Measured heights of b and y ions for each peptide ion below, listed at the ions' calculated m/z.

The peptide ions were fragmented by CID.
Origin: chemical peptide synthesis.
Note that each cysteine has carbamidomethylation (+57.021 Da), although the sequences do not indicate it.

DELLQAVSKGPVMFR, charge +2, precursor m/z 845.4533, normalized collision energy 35
787.940 ... 100.0 <y14++>
706.370 ... 89.1 <y6>
921.497 ... 78.4 <y8>
1020.566 ... 46.0 <y9>
1091.603 ... 45.8 <y10>
834.465 ... 28.4 <y7>
723.419 ... 28.3 <y13++>
1219.662 ... 27.1 <y11>
649.349 ... 23.5 <y5>
666.876 ... 22.0 <y12++>
670.341 ... 21.5 <b6>
769.409 ... 18.3 <b7>
358.161 ... 18.0 <b3>
610.334 ... 12.1 <y11++>
599.304 ... 11.7 <b5>
1041.557 ... 9.9 <b10>
453.228 ... 8.5 <y3>
471.245 ... 7.5 <b4>
758.397 ... 6.2 <b14++>
546.305 ... 5.5 <y10++>
1332.746 ... 5.2 <y12>
1515.788 ... 5.2 <b14>
245.077 ... 5.0 <b2>
856.441 ... 4.6 <b8>
984.536 ... 4.2 <b9>
569.809 ... 4.0 <b11++>
552.296 ... 3.9 <y4>
492.772 ... 3.6 <b9++>
322.187 ... 3.6 <y2>
1368.719 ... 2.6 <b13>
1237.679 ... 2.3 <b12>
521.282 ... 2.2 <b10++>
461.252 ... 2.2 <y8++>
619.343 ... 2.1 <b12++>
1138.610 ... 1.7 <b11>
1445.830 ... 1.0 <y13>

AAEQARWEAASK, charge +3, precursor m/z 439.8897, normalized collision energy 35
623.812 ... 100.0 <y11++>
523.773 ... 67.5 <y9++>
459.743 ... 56.3 <y8++>
143.081 ... 29.2 <b2>
424.225 ... 27.3 <y7++>
376.219 ... 23.5 <y4>
691.341 ... 14.4 <y6>
471.725 ... 12.9 <b8++>
314.164 ... 10.8 <b6++>
272.124 ... 8.4 <b3>
407.204 ... 8.3 <b7++>
305.182 ... 8.1 <y3>
400.183 ... 7.2 <b4>
505.262 ... 6.9 <y5>
627.321 ... 4.1 <b6>
234.145 ... 3.3 <y2>
346.174 ... 3.0 <y6++>
507.244 ... 2.8 <b9++>
586.278 ... 2.4 <b11++>
542.762 ... 2.2 <b10++>
147.113 ... 1.4 <y1>
813.400 ... 1.3 <b7>
188.613 ... 0.6 <y4++>
942.443 ... 0.6 <b8>
253.134 ... 0.3 <y5++>
153.095 ... 0.2 <y3++>
1013.480 ... 0.1 <b9>
918.479 ... 0.1 <y8>
1046.538 ... 0.1 <y9>
1084.517 ... 0.1 <b10>

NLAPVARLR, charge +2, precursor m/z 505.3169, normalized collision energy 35
356.235 ... 100.0 <y6++>
711.462 ... 98.4 <y6>
391.753 ... 73.2 <y7++>
228.134 ... 53.1 <b2>
299.171 ... 32.7 <b3>
782.500 ... 21.2 <y7>
448.295 ... 17.0 <y8++>
835.515 ... 16.1 <b8>
175.119 ... 13.6 <y1>
722.431 ... 11.2 <b7>
288.203 ... 5.9 <y2>
515.341 ... 5.6 <y4>
444.304 ... 5.1 <y3>
614.410 ... 4.9 <y5>
396.224 ... 1.9 <b4>
566.330 ... 0.9 <b6>
361.719 ... 0.9 <b7++>
307.708 ... 0.8 <y5++>
418.261 ... 0.7 <b8++>
258.174 ... 0.6 <y4++>
895.584 ... 0.2 <y8>

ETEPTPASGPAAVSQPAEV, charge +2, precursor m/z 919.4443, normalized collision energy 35
1423.670 ... 100.0 <b15>
1208.579 ... 74.4 <b13>
415.219 ... 69.4 <y4>
1280.648 ... 38.3 <y14>
630.309 ... 36.3 <y6>
1109.511 ... 32.1 <b12>
729.378 ... 21.4 <y7>
1112.558 ... 21.2 <y12>
558.241 ... 18.5 <b5>
726.330 ... 18.0 <b7>
1025.526 ... 17.8 <y11>
813.362 ... 15.1 <b8>
1295.611 ... 12.0 <b14>
968.505 ... 11.1 <y10>
870.384 ... 9.6 <b9>
1038.474 ... 9.4 <b11>
800.415 ... 9.3 <y8>
543.277 ... 7.1 <y5>
1478.749 ... 6.5 <y16>
1591.760 ... 6.2 <b17>
871.452 ... 3.9 <y9>
360.140 ... 3.4 <b3>
1183.595 ... 0.9 <y13>
318.166 ... 0.6 <y3>
967.437 ... 0.5 <b10>
655.293 ... 0.5 <b6>
1381.696 ... 0.3 <y15>
457.193 ... 0.2 <b4>
1520.723 ... 0.1 <b16>

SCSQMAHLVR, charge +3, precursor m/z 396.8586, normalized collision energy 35
471.253 ... 100.0 <y8++>
248.070 ... 10.2 <b2>
551.268 ... 5.8 <y9++>
363.708 ... 3.3 <y6++>
427.737 ... 2.7 <y7++>
387.271 ... 2.3 <y3>
726.408 ... 1.7 <y6>
524.330 ... 1.4 <y4>
595.367 ... 1.0 <y5>
262.669 ... 0.9 <y4++>
274.187 ... 0.8 <y2>
335.102 ... 0.6 <b3>
298.187 ... 0.6 <y5++>
463.161 ... 0.6 <b4>
175.119 ... 0.4 <y1>
594.201 ... 0.4 <b5>
458.194 ... 0.3 <b8++>
665.238 ... 0.2 <b6>
507.728 ... 0.1 <b9++>
802.297 ... 0.1 <b7>
854.466 ... 0.1 <y7>

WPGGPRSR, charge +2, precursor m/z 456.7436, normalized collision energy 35
363.704 ... 100.0 <y7++>
315.178 ... 70.0 <y6++>
629.348 ... 19.3 <y6>
286.667 ... 15.2 <y5++>
738.368 ... 10.7 <b7>
258.156 ... 10.1 <y4++>
726.401 ... 8.9 <y7>
572.326 ... 8.5 <y5>
341.161 ... 7.6 <b3>
175.119 ... 7.5 <y1>
515.305 ... 6.9 <y4>
262.151 ... 4.9 <y2>
418.252 ... 4.8 <y3>
651.336 ... 4.8 <b6>
284.139 ... 4.3 <b2>
398.182 ... 3.5 <b4>
369.688 ... 3.3 <b7++>
495.235 ... 1.2 <b5>
326.172 ... 0.9 <b6++>

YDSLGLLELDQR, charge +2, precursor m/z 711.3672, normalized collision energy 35
773.415 ... 100.0 <y6>
943.521 ... 83.3 <y8>
660.331 ... 83.1 <y5>
531.289 ... 43.5 <y4>
762.403 ... 34.8 <b7>
303.178 ... 34.5 <y2>
649.319 ... 31.7 <b6>
1119.557 ... 29.3 <b10>
418.204 ... 28.6 <y3>
891.446 ... 24.9 <b8>
1004.530 ... 23.1 <b9>
886.499 ... 22.1 <y7>
572.322 ... 15.3 <y10++>
1143.637 ... 13.2 <y10>
1056.605 ... 10.2 <y9>
366.130 ... 9.6 <b3>
279.098 ... 8.6 <b2>
1247.615 ... 5.9 <b11>
479.214 ... 4.8 <b4>
536.235 ... 4.3 <b5>
528.806 ... 2.6 <y9++>
629.836 ... 2.3 <y11++>
472.264 ... 1.1 <y8++>
1258.664 ... 0.9 <y11>

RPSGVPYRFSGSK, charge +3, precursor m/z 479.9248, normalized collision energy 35
646.331 ... 100.0 <b12++>
471.246 ... 32.4 <y8++>
641.333 ... 28.9 <y12++>
497.283 ... 23.0 <b5>
602.815 ... 18.4 <b11++>
398.215 ... 11.3 <b4>
457.254 ... 11.1 <b8++>
941.484 ... 7.8 <y8>
574.304 ... 7.6 <b10++>
525.267 ... 5.4 <y5>
594.336 ... 4.8 <b6>
147.113 ... 4.6 <y1>
592.807 ... 3.4 <y11++>
530.788 ... 3.3 <b9++>
681.368 ... 3.1 <y6>
341.188 ... 2.2 <y6++>
341.193 ... 2.2 <b3>
422.719 ... 2.2 <y7++>
234.145 ... 1.9 <y2>
844.431 ... 1.8 <y7>
378.198 ... 1.5 <y4>
297.672 ... 1.4 <b6++>
254.161 ... 1.4 <b2>
757.399 ... 1.4 <b7>
291.166 ... 1.0 <y3>
520.780 ... 0.9 <y9++>
379.203 ... 0.9 <b7++>
263.137 ... 0.7 <y5++>
249.145 ... 0.6 <b5++>
549.291 ... 0.6 <y10++>
171.100 ... 0.5 <b3++>
1097.574 ... 0.2 <y10>
1184.606 ... 0.1 <y11>
913.500 ... 0.1 <b8>

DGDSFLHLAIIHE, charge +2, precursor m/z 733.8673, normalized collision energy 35
1182.615 ... 100.0 <b11>
660.341 ... 92.5 <b12++>
676.354 ... 76.8 <y12++>
832.468 ... 62.9 <y7>
1069.531 ... 61.7 <b10>
590.330 ... 55.0 <y10++>
285.119 ... 49.5 <y2>
956.447 ... 43.8 <b9>
885.410 ... 35.7 <b8>
945.552 ... 32.6 <y8>
582.325 ... 31.7 <y5>
695.409 ... 30.9 <y6>
772.326 ... 26.7 <b7>
398.203 ... 24.8 <y3>
511.287 ... 21.4 <y4>
635.267 ... 9.6 <b6>
647.843 ... 9.0 <y11++>
1092.620 ... 8.3 <y9>
546.814 ... 7.9 <y9++>
522.183 ... 7.4 <b5>
473.279 ... 4.7 <y8++>
1179.652 ... 3.9 <y10>
375.115 ... 3.5 <b4>
443.209 ... 3.5 <b8++>
416.737 ... 3.2 <y7++>
591.811 ... 2.6 <b11++>
535.269 ... 2.5 <b10++>
348.208 ... 1.7 <y6++>
288.083 ... 1.7 <b3>
1319.674 ... 0.6 <b12>
1294.679 ... 0.1 <y11>
1351.700 ... 0.1 <y12>